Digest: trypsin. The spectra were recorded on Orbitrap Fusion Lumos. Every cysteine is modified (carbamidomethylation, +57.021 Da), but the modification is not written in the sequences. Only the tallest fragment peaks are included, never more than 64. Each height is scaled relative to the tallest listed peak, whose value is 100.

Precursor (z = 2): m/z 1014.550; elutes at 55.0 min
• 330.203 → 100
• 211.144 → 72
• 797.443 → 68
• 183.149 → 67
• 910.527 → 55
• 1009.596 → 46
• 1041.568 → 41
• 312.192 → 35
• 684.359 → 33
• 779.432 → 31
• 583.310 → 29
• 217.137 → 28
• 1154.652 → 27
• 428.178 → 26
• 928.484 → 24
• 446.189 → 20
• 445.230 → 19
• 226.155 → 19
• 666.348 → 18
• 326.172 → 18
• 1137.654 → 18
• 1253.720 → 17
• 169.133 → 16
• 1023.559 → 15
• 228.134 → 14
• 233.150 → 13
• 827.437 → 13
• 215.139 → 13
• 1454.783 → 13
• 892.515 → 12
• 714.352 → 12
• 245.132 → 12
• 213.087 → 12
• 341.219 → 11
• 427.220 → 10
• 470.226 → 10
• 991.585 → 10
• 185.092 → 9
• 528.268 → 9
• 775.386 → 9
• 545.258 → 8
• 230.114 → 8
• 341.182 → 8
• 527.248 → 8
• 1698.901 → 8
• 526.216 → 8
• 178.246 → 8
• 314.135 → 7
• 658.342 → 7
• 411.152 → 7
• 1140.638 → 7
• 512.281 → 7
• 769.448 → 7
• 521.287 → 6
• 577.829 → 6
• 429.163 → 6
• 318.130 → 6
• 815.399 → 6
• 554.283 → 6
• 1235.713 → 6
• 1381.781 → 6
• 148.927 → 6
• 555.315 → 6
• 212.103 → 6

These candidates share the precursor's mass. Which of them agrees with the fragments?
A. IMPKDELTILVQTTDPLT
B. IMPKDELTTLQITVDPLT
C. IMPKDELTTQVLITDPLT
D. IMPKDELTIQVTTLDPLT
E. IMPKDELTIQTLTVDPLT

Candidate A: IMPKDELTILVQTTDPLT.

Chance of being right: 99%
Fragment annotation:
233.150 y2+
330.203 y3+
445.230 y4+
775.386 y7+
245.132 b2+
714.352 b6+
827.437 b7+
928.484 b8+
1041.568 b9+
521.287 b9++
1154.652 b10+
577.829 b10++
1253.720 b11+
1381.781 b12+
1698.901 b15+
215.139 y2-H2O+
312.192 y3-H2O+
427.220 y4-H2O+
528.268 y5-H2O+
1023.559 b9-H2O+
512.281 b9-H2O++
1235.713 b11-H2O+
217.137 a2+
314.135 internal-TDP
318.130 internal-TTD
326.172 internal-DPL
341.182 internal-PKD
341.219 internal-LVQ
446.189 internal-QTTD
470.226 internal-PKDE
583.310 internal-PKDEL
684.359 internal-PKDELT